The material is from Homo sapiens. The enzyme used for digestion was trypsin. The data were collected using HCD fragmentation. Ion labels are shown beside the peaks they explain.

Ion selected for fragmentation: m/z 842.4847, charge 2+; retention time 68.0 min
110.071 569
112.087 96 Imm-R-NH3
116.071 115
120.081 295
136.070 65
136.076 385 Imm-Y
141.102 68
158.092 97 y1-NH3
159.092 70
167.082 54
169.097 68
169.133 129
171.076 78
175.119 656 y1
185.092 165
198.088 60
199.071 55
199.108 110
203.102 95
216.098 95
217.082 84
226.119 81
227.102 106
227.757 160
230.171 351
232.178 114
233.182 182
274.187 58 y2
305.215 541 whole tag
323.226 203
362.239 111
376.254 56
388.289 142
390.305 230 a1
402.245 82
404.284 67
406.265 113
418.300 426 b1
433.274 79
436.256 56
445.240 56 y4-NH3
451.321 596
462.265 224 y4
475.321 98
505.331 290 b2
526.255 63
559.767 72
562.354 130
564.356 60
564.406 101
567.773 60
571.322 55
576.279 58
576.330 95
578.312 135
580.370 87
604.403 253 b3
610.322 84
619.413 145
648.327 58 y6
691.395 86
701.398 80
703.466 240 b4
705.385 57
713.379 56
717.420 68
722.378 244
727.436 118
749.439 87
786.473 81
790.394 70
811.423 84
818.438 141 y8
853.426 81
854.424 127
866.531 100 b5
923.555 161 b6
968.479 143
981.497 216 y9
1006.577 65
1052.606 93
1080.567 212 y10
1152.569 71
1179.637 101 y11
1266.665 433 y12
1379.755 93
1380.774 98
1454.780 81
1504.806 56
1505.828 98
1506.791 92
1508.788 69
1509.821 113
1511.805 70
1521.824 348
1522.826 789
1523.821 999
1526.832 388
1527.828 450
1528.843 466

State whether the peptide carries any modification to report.
Yes, it is modified: a TMTpro tag on the N-terminus.

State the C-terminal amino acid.
Arginine, R.

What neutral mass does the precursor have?
That works out to 1682.955 Da: (m/z − 1.00728) × 2.

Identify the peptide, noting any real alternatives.
1) [TMTpro]-LSVVYGIGESTVR (firm, 99%)

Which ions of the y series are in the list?
y1, y2, y4, y6, y8, y9, y10, y11 and y12.

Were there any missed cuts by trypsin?
Zero missed sites.

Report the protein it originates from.
Tigger transposable element-derived protein 2 (TIGD2, Q4W5G0), residues 31 to 43.

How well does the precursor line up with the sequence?
The theoretical m/z is 842.4837, which gives an error of +1.2 ppm.